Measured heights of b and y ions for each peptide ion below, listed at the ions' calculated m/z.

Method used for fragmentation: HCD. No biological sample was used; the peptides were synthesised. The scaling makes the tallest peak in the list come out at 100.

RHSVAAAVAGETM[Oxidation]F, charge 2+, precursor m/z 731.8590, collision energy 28
294.1673 [9] (b2)
313.1216 [76] (y2)
347.1932 [8] (b7^2)
381.1993 [7] (b3)
396.7274 [14] (b8^2)
414.1693 [66] (y3)
432.2459 [14] (b9^2)
460.7567 [14] (b10^2)
480.2677 [20] (b4)
525.2780 [38] (b11^2)
551.3049 [13] (b5)
575.8018 [44] (b12^2)
600.2334 [20] (y5)
622.3420 [26] (b6)
649.3195 [36] (b13^2)
671.2705 [38] (y6)
693.3791 [38] (b7)
770.3389 [16] (y7)
792.4475 [100] (b8)
841.3760 [6] (y8)
863.4846 [86] (b9)
912.4131 [5] (y9)
920.5061 [22] (b10)
983.4503 [4] (y10)
1049.5487 [82] (b11)
1150.5963 [47] (b12)

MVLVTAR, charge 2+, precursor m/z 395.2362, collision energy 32
175.1190 [12] (y1)
231.1162 [20] (b2)
246.1561 [3] (y2)
344.2002 [2] (b3)
347.2037 [18] (y3)
446.2722 [31] (y4)
559.3562 [100] (y5)
658.4246 [23] (y6)

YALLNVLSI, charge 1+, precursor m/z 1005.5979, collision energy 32
132.1019 [1] (y1)
219.1339 [6] (y2)
235.1077 [78] (b2)
332.2180 [6] (y3)
348.1918 [100] (b3)
461.2758 [22] (b4)
575.3188 [29] (b5)
674.3872 [47] (b6)
787.4713 [4] (b7)